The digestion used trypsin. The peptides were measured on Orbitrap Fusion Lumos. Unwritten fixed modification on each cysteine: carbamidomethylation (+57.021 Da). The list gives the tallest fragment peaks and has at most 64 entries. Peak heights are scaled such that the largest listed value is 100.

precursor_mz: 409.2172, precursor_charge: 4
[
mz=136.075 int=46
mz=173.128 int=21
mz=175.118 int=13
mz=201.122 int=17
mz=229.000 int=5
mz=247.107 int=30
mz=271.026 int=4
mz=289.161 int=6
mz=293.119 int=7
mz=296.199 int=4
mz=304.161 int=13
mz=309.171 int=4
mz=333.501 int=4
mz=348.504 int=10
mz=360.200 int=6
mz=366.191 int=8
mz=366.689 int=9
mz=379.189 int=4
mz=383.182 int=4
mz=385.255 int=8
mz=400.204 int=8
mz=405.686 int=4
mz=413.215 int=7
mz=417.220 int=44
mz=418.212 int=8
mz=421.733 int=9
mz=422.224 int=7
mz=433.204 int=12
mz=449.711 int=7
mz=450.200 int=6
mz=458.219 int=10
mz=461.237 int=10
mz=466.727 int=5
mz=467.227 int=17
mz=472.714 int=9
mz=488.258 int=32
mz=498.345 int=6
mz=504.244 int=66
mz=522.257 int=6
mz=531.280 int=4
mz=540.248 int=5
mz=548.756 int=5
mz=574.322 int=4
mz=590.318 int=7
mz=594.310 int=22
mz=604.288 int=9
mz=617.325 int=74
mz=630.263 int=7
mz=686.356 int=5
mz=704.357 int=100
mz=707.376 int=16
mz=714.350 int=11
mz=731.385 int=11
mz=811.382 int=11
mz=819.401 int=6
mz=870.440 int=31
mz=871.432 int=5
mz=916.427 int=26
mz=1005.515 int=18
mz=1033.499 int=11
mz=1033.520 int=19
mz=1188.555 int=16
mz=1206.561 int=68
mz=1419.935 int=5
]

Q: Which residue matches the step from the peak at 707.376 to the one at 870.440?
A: The difference is 163.064, which corresponds to tyrosine (Y), residue mass 163.063.

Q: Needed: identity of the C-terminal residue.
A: R, arginine.

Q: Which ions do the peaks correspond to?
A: 175.118 = y1; 289.161 = y2; 360.200 = y3; 417.220 = y4; 488.258 = y5; 594.310 = b5; 707.376 = b6; 870.440 = b7; 1033.520 = b8; 1005.515 = a8; 136.075 = immonium Y

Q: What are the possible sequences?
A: AKQEHIYYIAGANR
Estimated probability: 99%
Other contenders: -

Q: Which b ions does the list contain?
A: b5, b6, b7 and b8.

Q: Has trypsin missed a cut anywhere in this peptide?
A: 1, C-terminal to K2.

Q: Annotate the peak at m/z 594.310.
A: That peak, m/z 594.310, is b5: the first 5 residues (AKQEH), charge 1+.

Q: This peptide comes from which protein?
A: Heat shock protein 83 (Gp93, Q9VAY2), residues 530 to 543.